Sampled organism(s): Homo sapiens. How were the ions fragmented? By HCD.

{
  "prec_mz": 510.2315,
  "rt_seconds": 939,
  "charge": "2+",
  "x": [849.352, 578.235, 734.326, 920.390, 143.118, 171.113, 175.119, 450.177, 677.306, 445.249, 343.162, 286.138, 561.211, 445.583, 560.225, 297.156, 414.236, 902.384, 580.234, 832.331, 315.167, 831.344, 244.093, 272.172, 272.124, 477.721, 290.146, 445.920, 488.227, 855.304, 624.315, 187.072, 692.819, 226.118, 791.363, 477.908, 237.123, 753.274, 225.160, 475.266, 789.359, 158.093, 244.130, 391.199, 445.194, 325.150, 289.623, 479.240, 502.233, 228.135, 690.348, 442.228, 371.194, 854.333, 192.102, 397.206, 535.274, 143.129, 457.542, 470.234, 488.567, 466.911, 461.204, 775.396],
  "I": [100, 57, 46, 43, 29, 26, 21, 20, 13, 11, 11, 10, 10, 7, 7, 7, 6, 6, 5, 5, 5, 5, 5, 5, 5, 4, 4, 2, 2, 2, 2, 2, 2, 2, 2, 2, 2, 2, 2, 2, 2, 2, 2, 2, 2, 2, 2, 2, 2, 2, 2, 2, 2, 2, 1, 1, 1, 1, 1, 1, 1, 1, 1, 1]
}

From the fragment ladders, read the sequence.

Charge 2+ and m/z 510.2315 put the neutral mass of the precursor at 1018.448 Da.

The y-ion series, read from the C-terminus, with a start of 19.018 (water plus a proton):
y1 175.119: +156.101 = R
y2 290.146: +115.027 = D
y3 450.177: +160.031 = C(+57.02)
y4 578.235: +128.058 = Q
y5 677.306: +99.071 = V
y6 734.326: +57.020 = G
y7 849.352: +115.026 = D
y8 920.390: +71.038 = A
MH+ exceeds the last y ion by 99.07, corresponding to V

b series, reading in from the N-terminus, initial value a proton (1.007):
b2 171.113: +170.106 = maybe A + V, or G + L/I; order not shown
b3 286.138: +115.025 = D
b4 343.162: +57.024 = G
b5 442.228: +99.066 = V

The peptide in the match is VADGVQC[+57.0215]DR, at 1018.450 Da by calculation.

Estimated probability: 0.99
Interpreted peaks:
* 143.118 = a2
* 158.093 = y1-NH3
* 171.113 = b2
* 175.119 = y1
* 187.072 = internal AD
* 228.135 = internal VQ
* 244.093 = internal ADG
* 272.124 = internal DGV
* 286.138 = b3
* 289.623 = y4++
* 290.146 = y2
* 315.167 = a4
* 325.150 = b4-H2O
* 343.162 = b4
* 414.236 = a5
* 442.228 = b5
* 450.177 = y3
* 560.225 = y4-H2O
* 561.211 = y4-NH3
* 578.235 = y4
* 677.306 = y5
* 734.326 = y6
* 831.344 = y7-H2O
* 832.331 = y7-NH3
* 849.352 = y7
* 902.384 = y8-H2O
* 920.390 = y8